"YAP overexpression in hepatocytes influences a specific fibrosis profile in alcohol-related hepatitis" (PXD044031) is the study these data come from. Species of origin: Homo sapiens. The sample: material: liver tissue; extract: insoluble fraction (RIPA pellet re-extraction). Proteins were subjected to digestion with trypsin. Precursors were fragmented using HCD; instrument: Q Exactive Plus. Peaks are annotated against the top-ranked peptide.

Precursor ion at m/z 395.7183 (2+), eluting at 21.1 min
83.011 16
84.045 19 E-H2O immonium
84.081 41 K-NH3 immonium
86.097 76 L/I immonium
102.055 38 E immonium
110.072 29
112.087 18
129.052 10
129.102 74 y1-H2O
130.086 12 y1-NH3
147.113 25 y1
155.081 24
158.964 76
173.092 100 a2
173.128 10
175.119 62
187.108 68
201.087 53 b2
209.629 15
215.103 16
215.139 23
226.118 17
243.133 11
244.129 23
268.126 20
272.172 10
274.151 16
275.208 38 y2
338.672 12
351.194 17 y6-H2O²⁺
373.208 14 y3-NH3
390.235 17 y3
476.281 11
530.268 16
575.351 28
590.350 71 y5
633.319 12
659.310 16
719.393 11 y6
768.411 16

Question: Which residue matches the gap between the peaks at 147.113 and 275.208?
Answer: Spacing 128.095 -> lysine (K), residue mass 128.095.

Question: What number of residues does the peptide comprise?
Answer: Residues: 7.

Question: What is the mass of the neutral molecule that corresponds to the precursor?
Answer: The m/z less the proton mass (1.00728), all multiplied by 2, is 789.422 Da.

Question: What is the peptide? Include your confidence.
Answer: {"AESIDKK": "95%"}

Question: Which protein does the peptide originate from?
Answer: Charged multivesicular body protein 5 (CHMP5, Q9NZZ3), residues 28 to 34.

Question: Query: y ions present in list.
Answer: y1, y2, y3, y5 and y6.

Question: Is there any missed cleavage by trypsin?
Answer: Missed sites: 1, after K6.

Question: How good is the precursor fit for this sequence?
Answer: The error is -1.5 ppm relative to the theoretical m/z of 395.7189.